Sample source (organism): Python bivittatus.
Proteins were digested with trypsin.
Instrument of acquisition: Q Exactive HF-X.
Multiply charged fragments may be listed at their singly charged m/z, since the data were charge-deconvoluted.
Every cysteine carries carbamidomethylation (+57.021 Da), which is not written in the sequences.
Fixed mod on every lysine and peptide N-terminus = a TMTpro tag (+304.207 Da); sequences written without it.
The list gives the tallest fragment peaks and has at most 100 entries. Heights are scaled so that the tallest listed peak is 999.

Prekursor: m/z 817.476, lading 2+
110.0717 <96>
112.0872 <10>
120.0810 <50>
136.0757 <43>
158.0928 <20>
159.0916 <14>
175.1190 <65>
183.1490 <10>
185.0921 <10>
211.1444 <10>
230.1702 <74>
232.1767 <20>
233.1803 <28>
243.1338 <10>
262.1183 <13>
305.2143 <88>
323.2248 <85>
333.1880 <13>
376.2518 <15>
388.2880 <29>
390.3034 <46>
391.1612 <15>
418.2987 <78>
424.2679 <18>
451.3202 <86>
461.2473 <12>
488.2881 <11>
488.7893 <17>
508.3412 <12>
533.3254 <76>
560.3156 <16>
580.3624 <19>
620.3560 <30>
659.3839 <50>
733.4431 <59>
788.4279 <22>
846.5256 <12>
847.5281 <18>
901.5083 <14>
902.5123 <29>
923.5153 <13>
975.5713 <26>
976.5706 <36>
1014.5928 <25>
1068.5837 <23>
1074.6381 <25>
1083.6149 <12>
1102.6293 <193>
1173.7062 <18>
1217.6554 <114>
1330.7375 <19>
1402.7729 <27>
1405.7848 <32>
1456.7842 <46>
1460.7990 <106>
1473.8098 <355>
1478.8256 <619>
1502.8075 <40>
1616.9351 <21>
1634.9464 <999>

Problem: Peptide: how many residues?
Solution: Residue count: 12.

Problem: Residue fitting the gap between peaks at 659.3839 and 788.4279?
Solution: The spacing comes out at 129.0440. That corresponds to glutamate (E), residue mass 129.0426.

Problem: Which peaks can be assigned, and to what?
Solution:
y1	175.12
y3	333.19
y4	461.25
y5	560.32
y6	659.38
y7	788.43
y8	901.51
y9	1014.59
b1	418.30
b2	533.33
b3	620.36
b4	733.44
b5	846.53
b6	975.57
b7	1074.64
b8	1173.71
y1-NH3	158.09
y10-H2O	1083.61
a1	390.30
R-NH3 immonium	112.09
whole tag	305.21

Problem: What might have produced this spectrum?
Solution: IDSIIEVVQTGR - 0.99

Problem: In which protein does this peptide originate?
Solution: MAGUK p55 subfamily member 6 isoform X1 (MPP6, A0A9F5N2D9), residues 458 to 469.

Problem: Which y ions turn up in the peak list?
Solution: y1, y3, y4, y5, y6, y7, y8 and y9.

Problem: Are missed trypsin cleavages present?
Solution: The peptide contains none.

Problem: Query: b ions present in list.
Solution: b1, b2, b3, b4, b5, b6, b7 and b8.